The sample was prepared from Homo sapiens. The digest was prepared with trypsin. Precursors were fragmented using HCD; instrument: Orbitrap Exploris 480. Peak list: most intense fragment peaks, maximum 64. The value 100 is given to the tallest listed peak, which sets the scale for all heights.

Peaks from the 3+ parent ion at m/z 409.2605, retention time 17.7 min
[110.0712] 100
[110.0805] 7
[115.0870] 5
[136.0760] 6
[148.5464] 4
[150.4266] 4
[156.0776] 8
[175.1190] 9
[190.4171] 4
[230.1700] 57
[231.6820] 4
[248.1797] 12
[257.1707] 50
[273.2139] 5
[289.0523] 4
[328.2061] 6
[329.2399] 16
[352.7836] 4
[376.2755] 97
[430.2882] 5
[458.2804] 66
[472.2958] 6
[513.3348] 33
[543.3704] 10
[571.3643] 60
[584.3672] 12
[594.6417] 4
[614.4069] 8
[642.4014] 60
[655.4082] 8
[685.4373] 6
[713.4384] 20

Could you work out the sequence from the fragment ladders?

Precursor m/z = 409.2605, charge = 3+, neutral mass = 1224.760 Da.

y series, read from the C-terminus, beginning at water plus a proton (19.018):
y1 376.2755: +357.2577 = K(+229.16)
y2 513.3348: +137.0593 = H
y3 584.3672: +71.0324 = A
y4 655.4082: +71.0410 = A
End of the y ladder to MH+: 570.36 = a gap, not read here

For the b series, read from the N-terminus and start from a proton (1.007):
b1 329.2399: +328.2326 = V with the terminal +229.16
b2 458.2804: +129.0405 = E
b3 571.3643: +113.0839 = L/I
b4 642.4014: +71.0371 = A
b5 713.4384: +71.0370 = A
Delta mass, final b ion to full peptide (MH+ minus water): 494.32 = a mass that would fit H + K(+229.16)

Sequence matched: (tmt)-VELAAHK(tmt) (theoretical mass 1224.760 Da). The masses do not tell L from I, so that choice is not read from the ladders.

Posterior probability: 99%
Fragment ions:
| m/z | ion |
|---|---|
| 376.28 | y1 |
| 513.33 | y2 |
| 257.17 | y2^2+ |
| 584.37 | y3 |
| 655.41 | y4 |
| 328.21 | y4^2+ |
| 329.24 | b1 |
| 458.28 | b2 |
| 571.36 | b3 |
| 642.40 | b4 |
| 713.44 | b5 |
| 430.29 | a2 |
| 543.37 | a3 |
| 614.41 | a4 |
| 110.07 | immonium H |
| 230.17 | intact tag |